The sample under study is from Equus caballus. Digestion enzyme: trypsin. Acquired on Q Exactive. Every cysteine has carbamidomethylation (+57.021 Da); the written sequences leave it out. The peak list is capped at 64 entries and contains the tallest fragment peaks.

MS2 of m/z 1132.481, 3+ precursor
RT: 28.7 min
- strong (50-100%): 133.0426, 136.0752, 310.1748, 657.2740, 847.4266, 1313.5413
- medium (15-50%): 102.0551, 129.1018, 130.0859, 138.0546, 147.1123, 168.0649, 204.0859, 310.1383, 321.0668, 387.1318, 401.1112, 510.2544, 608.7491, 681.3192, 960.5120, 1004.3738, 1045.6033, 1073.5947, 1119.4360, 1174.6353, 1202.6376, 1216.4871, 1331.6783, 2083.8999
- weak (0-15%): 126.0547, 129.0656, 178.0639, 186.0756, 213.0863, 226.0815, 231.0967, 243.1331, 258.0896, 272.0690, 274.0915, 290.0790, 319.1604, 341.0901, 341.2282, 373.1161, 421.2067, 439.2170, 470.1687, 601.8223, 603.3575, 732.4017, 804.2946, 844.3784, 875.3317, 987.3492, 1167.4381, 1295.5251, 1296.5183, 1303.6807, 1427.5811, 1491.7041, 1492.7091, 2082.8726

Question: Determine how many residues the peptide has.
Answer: 28 residues.

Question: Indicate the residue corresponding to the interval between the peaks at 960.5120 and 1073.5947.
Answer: The spacing of 113.0827 matches leucine or isoleucine (L/I), whose residue mass is 113.0841.

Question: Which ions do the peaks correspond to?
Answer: 102.0551 [imm E] | 129.1018 [y1-H2O] | 130.0859 [y1-NH3] | 133.0426 [imm C(cam)] | 136.0752 [imm Y] | 147.1123 [y1] | 213.0863 [PD internal] | 231.0967 [TE internal] | 243.1331 [LE internal] | 272.0690 [EC-H2O internal] | 290.0790 [EC internal] | 310.1383 [PPD internal] | 310.1748 [y2] | 321.0668 [CC internal] | 341.2282 [b3] | 373.1161 [PDC internal] | 421.2067 [y3-H2O] | 439.2170 [y3] | 470.1687 [PPDC internal] | 510.2544 [y4] | 601.8223 [b10^2] | 603.3575 [b5] | 608.7491 [y10^2] | 657.2740 [y11^2] | 681.3192 [y6] | 732.4017 [b6] | 844.3784 [y7] | 847.4266 [b7] | 960.5120 [b8] | 1045.6033 [a9] | 1073.5947 [b9] | 1119.4360 [y9] | 1174.6353 [a10] | 1202.6376 [b10] | 1216.4871 [y10] | 1295.5251 [y11-H2O] | 1296.5183 [y11-NH3] | 1303.6807 [a11] | 1313.5413 [y11] | 1331.6783 [b11] | 1427.5811 [y12] | 1491.7041 [b12] | 1492.7091 [b12 M+1]

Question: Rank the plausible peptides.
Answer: IARVYEDLLEECCSTENPPDCYGNAEYK (90%)

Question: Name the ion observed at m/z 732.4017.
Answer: m/z 732.4017 is b6: the first 6 residues (IARVYE), charge 1+.

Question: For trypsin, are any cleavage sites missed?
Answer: The number of missed sites is 1: after R3.

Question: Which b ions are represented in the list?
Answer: b3, b5, b6, b7, b8, b9, b10, b11 and b12.